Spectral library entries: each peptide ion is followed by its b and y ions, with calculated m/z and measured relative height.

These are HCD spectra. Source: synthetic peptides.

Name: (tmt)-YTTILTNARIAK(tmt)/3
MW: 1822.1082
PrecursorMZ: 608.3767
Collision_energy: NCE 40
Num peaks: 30
358.753 59 y4^2
376.276 623 y1
393.234 470 b1
394.271 94 y5^2
447.313 940 y2
451.293 47 y6^2
494.281 294 b2
501.816 71 y7^2
558.359 118 y8^2
560.397 705 y3
595.329 917 b3
614.901 118 y9^2
632.367 200 b9^2
665.424 235 y10^2
688.909 35 b10^2
708.413 999 b4
715.948 529 y11^2
724.427 35 b11^2
787.535 47 y5
821.497 529 b5
901.578 82 y6
922.545 165 b6
1002.626 223 y7
1036.588 82 b7
1107.625 82 b8
1115.710 282 y8
1228.794 94 y9
1263.726 24 b9
1329.842 82 y10
1430.889 82 y11

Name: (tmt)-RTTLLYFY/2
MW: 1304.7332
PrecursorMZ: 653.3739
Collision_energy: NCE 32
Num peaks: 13
182.081 180 y1
329.150 370 y2
351.229 90 b4^2
386.271 30 b1
407.771 460 b5^2
489.303 999 b6^2
492.213 30 y3
562.837 579 b7^2
588.367 30 b3
701.451 140 b4
814.535 500 b5
977.598 639 b6
1124.667 80 b7

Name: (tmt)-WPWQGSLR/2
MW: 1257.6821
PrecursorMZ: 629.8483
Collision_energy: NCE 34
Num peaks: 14
175.119 280 y1
288.203 30 y2
416.250 799 b1
422.227 30 y7^2
432.257 70 y4
513.302 20 b2
560.315 50 y5
699.382 90 b3
746.394 60 y6
827.440 100 b4
843.447 999 y7
884.462 40 b5
971.494 90 b6
1084.578 50 b7

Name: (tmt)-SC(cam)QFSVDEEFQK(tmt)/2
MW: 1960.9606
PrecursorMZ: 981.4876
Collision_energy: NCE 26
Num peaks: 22
317.202 210 b1
376.276 500 y1
477.233 170 b2
504.334 280 y2
605.291 330 b3
651.403 380 y3
752.360 400 b4
780.445 280 y4
839.392 200 b5
909.488 879 y5
938.460 300 b6
1024.515 420 y6
1053.487 999 b7
1123.583 190 y7
1182.530 190 b8
1210.615 380 y8
1311.572 350 b9
1357.684 250 y9
1458.641 170 b10
1485.742 100 y10
1586.699 190 b11
1645.773 110 y11

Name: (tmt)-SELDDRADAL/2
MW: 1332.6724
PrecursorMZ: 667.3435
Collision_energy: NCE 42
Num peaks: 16
132.102 130 y1
203.139 120 y2
317.202 220 b1
446.245 480 b2
473.246 250 b6^2
508.764 40 b7^2
545.304 450 y5
559.329 380 b3
566.278 619 b8^2
601.796 80 b9^2
660.331 679 y6
674.356 999 b4
775.358 120 y7
789.383 400 b5
888.442 90 y8
1017.485 30 y9